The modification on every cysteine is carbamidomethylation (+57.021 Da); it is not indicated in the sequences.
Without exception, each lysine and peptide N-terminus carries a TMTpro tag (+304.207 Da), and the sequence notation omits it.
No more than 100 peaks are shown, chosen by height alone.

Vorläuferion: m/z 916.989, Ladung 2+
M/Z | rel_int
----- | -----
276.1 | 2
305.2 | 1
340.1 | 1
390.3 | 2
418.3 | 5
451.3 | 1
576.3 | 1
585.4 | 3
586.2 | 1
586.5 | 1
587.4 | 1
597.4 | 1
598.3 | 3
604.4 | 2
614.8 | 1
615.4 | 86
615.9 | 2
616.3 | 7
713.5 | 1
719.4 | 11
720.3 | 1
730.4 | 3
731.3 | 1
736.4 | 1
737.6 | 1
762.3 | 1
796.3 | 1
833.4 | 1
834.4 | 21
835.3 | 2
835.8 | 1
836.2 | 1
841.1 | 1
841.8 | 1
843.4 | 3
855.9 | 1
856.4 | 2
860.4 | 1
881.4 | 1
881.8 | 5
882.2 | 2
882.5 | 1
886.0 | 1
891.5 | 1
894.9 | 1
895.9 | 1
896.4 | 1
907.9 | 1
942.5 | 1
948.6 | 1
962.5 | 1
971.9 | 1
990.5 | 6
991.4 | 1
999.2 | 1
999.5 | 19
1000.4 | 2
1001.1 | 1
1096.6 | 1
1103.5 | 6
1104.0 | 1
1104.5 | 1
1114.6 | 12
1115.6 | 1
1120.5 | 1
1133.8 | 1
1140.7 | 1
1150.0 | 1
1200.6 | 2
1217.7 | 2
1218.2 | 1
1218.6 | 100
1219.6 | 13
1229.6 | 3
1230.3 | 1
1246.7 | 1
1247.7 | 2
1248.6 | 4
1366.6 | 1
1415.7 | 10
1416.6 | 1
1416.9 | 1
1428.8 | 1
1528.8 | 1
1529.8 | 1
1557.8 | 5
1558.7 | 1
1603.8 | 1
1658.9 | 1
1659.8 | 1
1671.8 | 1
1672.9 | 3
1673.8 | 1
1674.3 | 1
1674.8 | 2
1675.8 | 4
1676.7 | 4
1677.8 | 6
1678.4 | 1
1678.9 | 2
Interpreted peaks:
m/z 1218.6: b8
m/z 615.4: y5
m/z 834.4: b4
m/z 999.5: y9
m/z 1219.6: b8+i
m/z 1114.6: y10
m/z 719.4: b3
m/z 1415.7: y12
m/z 990.5: b6
m/z 1103.5: b7
m/z 1557.8: b11
m/z 418.3: b1
m/z 1229.6: y11
m/z 843.4: y7
m/z 598.3: y5-NH3
m/z 730.4: y6
m/z 1000.4: y9+i
m/z 276.1: y2
m/z 835.3: b4+i
m/z 1115.6: y10+i
m/z 991.4: b6+i
m/z 1558.7: b11+i
m/z 731.3: y6+i
m/z 720.3: b3+i
m/z 1416.6: y12+i
Proposed sequence: LWDDGVIDPLETR
Probability correct: 0.99
Close rivals: nothing close
Chemical formula: C76[13C]7H130N18[15N]2O26; Intensity explained: 77%; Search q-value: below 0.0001; Order not shown by the fragments: G5-V6, P9-E11, T12-R13

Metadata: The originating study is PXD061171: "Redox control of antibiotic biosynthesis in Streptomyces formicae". The biological material was derived from Streptomyces formicae. Sample conditions: material: whole-cell biomass; medium: SFM agar; time: 5 days growth. enzyme=trypsin. Setup: Orbitrap Eclipse, CID. Fragments were measured at unit resolution, so match them within 0.5 m/z.